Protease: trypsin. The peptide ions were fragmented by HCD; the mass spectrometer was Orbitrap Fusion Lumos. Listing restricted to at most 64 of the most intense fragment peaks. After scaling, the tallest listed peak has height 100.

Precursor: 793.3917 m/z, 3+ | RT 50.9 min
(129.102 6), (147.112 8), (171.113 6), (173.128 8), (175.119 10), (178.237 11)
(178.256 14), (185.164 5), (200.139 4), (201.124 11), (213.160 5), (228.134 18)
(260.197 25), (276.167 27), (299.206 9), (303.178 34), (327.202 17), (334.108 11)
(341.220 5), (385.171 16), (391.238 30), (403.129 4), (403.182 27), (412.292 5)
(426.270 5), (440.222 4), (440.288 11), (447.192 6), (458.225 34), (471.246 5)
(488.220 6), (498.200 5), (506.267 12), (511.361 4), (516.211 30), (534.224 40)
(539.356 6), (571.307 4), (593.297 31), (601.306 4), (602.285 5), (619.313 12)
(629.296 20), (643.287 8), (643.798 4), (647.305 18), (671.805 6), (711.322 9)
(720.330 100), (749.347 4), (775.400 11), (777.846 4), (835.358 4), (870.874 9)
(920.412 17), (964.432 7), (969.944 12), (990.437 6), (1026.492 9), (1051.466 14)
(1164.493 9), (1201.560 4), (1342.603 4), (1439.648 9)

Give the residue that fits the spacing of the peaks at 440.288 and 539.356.
The gap equals 99.068 and corresponds to valine (V), which has a residue mass of 99.068.

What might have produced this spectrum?
- GGLVLVVADDPGPHSSQTEQDTR [99%]

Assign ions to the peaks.
y1 175.119; a3 200.139; b3 228.134; y2 276.167; a4 299.206; b4 327.202; a5 412.292; b5 440.288; a6 511.361; b6 539.356; y11^2 643.287; y12^2 671.805; y13-18^2 711.322; y13^2 720.330; y6 749.347; y14^2 777.846; y15^2 835.358; y16^2 870.874; y17^2 920.412; y8 964.432; y18^2 969.944; y19^2 1026.492; y9 1051.466; y12 1342.603; y13 1439.648

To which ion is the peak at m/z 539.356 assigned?
Identity of m/z 539.356: b6 - the first 6 residues (GGLVLV), charge 1+.